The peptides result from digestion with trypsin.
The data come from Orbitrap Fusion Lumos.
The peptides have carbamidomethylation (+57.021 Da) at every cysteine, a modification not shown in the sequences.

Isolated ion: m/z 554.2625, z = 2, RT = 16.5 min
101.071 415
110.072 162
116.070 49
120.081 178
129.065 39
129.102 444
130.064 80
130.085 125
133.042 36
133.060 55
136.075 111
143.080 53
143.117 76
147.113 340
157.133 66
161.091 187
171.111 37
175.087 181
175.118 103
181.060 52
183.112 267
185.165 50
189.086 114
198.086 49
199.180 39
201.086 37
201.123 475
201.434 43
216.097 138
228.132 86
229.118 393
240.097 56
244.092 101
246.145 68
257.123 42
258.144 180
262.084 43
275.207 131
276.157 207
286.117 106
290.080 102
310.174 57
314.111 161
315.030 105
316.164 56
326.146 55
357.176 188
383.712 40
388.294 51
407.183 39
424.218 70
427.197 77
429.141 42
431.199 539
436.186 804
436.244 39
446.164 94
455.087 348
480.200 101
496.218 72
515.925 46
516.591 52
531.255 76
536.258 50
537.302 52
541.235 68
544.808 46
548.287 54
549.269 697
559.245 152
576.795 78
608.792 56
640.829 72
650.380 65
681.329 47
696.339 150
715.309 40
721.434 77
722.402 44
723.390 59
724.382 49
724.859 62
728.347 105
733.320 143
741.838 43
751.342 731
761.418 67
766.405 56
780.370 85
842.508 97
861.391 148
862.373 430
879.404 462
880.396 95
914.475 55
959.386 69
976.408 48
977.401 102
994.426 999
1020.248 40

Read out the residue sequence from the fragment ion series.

The precursor is at m/z 554.2625, its charge is 2+, and its neutral mass is 1106.510 Da.

Start at 19.018 (water plus a proton) and follow the y series from the C-terminus:
y1 147.113: +128.095 = K
y2 276.157: +129.044 = E
y3 436.186: +160.029 = C(+57.02)
y4 549.269: +113.083 = L/I
y(n) 751.342: +202.073 = maybe A + M, or D + S; order not shown
y(n) 879.404: +128.062 = Q
y(n) 994.426: +115.022 = D
Spacing between the final y ion and MH+: 113.09 = L/I

Reading the b ions from the N-terminus, with a proton (1.007) as the start:
b2 229.118: +228.111 = maybe D + L/I, or E + V, or M + P; order not shown
b3 357.176: +128.058 = Q
b(n) 559.245: +202.069 = maybe A + M, or D + S; order not shown

What the steps support is LDQ[202.069 Da]LCEK; they leave the rest open. I and L are not distinguished.

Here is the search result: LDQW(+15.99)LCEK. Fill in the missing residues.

Gap 202.069 -> W(+15.99) (202.074)
The whole peptide comes to 1106.507 Da, against 1106.510 measured.

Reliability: strong, 90%
Peak annotations: 994.426 = y7, 436.186 = y3, 751.342 = y5, 549.269 = y4, 431.199 = y6-H2O^2+, 201.123 = a2, 879.404 = y6, 129.102 = y1-H2O, 862.373 = y6-NH3, 101.071 = Imm-Q, 229.118 = b2, 147.113 = y1, 276.157 = y2, 357.176 = b3, 258.144 = y2-H2O, 559.245 = b4, 861.391 = y6-H2O, 216.097 = int DQ-CO, 130.085 = y1-NH3, 977.401 = y7-NH3, 290.080 = int CE, 244.092 = int DQ, 446.164 = int DQW(+15.99), 531.255 = y4-H2O, 541.235 = b4-H2O, 316.164 = int W(+15.99)L, 262.084 = int CE-CO, 133.042 = Imm-C(cam)